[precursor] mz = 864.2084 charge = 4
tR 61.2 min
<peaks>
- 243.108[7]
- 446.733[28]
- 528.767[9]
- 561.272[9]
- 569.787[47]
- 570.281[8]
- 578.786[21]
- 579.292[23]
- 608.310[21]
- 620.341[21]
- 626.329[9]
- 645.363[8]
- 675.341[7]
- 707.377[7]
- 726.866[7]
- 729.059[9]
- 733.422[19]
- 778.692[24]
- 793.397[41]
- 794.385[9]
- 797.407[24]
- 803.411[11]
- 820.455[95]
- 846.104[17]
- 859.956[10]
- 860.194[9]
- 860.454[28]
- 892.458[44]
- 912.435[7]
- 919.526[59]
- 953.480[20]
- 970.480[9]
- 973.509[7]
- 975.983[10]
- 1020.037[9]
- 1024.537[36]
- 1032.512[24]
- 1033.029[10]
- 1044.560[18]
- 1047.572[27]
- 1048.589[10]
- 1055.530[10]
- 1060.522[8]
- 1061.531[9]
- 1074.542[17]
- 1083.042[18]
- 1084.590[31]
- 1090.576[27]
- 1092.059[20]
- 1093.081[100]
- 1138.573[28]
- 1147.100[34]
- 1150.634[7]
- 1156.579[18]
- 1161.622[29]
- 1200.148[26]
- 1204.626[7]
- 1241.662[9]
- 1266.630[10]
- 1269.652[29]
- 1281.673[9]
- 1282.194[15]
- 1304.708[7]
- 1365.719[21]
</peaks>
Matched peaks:
  620.341 y5
  733.422 y6
  820.455 y7
  919.526 y8
  1047.572 y9
  1161.622 y10
  645.363 y11²⁺
  1044.560 y18²⁺
  1093.081 y19²⁺
  729.059 y19³⁺
  1200.148 y21²⁺
  1281.673 y22²⁺
  793.397 b7
  892.458 b8
  446.733 b8²⁺
  1055.530 b9
  1156.579 b10
  578.786 b10²⁺
  1269.652 b11
  975.983 b17²⁺
  1032.512 b18²⁺
  1083.042 b19²⁺
  1147.100 b20²⁺
  1138.573 b10-H2O
  569.787 b10-H2O²⁺
  570.281 b10-NH3²⁺
  626.329 b11-H2O²⁺
  675.341 b12-NH3²⁺
  1074.542 b19-NH3²⁺
  1241.662 a11
  859.956 parent-NH3⁴⁺
  243.108 internal NQ
  608.310 internal PREPQ
  707.377 internal PREPQV
  579.292 b10²⁺ isotope
What it could be:
#1 GQPREPQVYTLPPSRDELTKNQVSLTC[Carbamidomethyl]LVK	0.99
PTMs: carbamidomethylation on C27; Molecular formula: C150H249N43O48S; Monoisotopic mass: 3452.8086 Da; Cleavages seen: 15 of 29

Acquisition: The biological source of the sample is Homo sapiens. Experimental condition: material: urine; method: MStern blot, Q Exactive, 75 min gradient, DDA. The protease here was trypsin. MS2 fragmentation method: HCD.